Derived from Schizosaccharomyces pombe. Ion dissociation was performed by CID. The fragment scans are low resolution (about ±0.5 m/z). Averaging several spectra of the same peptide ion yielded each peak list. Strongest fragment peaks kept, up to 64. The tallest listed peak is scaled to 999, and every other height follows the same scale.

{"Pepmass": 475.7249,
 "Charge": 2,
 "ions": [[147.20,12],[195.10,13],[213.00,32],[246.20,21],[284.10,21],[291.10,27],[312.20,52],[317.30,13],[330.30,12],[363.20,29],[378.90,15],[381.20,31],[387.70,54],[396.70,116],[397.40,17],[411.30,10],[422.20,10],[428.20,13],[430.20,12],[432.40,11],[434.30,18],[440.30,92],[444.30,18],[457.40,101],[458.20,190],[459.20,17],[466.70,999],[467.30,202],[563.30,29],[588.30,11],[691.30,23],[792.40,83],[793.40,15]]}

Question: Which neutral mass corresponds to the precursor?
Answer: 949.435 Da, i.e. (m/z − 1.00728) × 2.

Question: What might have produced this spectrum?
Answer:
1) SATQEASEK (very high, 99%)

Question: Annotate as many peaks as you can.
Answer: y3 at 363.20; y7-H2O++ at 387.70; y7++ at 396.70; parent-H2O++ at 466.70; y5 at 563.30; b6 at 588.30; y6 at 691.30; y7 at 792.40; y7 13C at 793.40

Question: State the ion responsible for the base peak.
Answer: m/z 466.70 is assigned as parent-H2O++, that is, the whole peptide after loss of water.

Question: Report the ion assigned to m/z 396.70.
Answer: m/z 396.70 corresponds to y7++, i.e. the last 7 residues (TQEASEK), charge 2+.